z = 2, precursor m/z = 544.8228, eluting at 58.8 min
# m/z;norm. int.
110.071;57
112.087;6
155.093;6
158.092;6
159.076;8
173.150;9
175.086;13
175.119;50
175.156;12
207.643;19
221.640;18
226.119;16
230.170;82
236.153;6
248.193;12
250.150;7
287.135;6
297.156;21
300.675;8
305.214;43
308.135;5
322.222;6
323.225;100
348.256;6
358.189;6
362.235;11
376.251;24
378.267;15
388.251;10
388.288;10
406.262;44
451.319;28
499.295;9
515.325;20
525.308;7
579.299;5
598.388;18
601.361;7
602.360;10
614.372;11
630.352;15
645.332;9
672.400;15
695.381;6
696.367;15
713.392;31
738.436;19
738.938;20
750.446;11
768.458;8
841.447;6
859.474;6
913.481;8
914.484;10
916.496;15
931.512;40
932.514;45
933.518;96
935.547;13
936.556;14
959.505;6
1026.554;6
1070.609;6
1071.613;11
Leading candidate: [TMTpro]-APQALER (prob. 0.85); none of these (prob. 0.15)
Mods: a TMTpro tag on the N-terminus
Formula: C41[13C]7H82N12[15N]2O14
Error: -0.0 ppm
Intensity explained: 19%
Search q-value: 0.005
Protein match: Interferon regulatory factor 2-binding protein 2 (IRF2BP2, Q7Z5L9)
Stretches of unproven order: P2-Q3, L5-E6
Peak identities: immonium R-NH3 (112.087) | y(1)-NH3 (158.092) | y(1) (175.119) | y(2)-NH3 (287.135) | intact tag (305.214) | a(1) (348.256) | b(1) (376.251) | b(3) (601.361) | b(4) (672.400) | y(6)-H2O (695.381) | y(6)-NH3 (696.367) | y(6) (713.392) | b(5)-NH3 (768.458)

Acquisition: In terms of species, the sample is from Homo sapiens. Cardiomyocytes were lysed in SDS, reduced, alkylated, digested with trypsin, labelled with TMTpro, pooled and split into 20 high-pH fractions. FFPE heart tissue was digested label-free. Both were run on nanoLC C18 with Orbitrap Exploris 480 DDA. For digestion, trypsin was used. The fragmentation method was HCD, and the measurements were made on Orbitrap Exploris 480.